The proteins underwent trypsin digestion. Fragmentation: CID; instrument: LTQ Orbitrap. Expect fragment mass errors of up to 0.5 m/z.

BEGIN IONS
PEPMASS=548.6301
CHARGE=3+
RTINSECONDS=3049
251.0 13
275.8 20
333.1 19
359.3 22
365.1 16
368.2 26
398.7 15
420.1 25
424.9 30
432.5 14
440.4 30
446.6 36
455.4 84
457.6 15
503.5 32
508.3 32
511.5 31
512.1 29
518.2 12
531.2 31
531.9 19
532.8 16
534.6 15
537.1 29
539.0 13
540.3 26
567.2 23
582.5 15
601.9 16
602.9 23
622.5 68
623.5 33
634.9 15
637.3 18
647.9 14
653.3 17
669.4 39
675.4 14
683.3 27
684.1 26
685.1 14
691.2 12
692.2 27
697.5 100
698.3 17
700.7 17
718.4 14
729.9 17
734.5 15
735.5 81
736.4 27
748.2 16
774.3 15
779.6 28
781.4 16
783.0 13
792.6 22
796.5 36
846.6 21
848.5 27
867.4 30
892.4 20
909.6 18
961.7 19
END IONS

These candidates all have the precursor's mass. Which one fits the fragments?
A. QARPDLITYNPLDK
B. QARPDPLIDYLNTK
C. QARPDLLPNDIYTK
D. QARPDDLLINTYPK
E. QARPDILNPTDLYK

Option D.

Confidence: 0.99
Annotated peaks: 368.2 y6++ | 398.7 b7++ | 424.9 y7++ | 455.4 b8++ | 508.3 y4 | 512.1 b9++ | 539.0 y9++ | 622.5 y5 | 623.5 y5 iso1 | 683.3 b6 | 735.5 y6 | 736.4 y6 iso1 | 796.5 b7 | 848.5 y7 | 909.6 b8 | 961.7 y8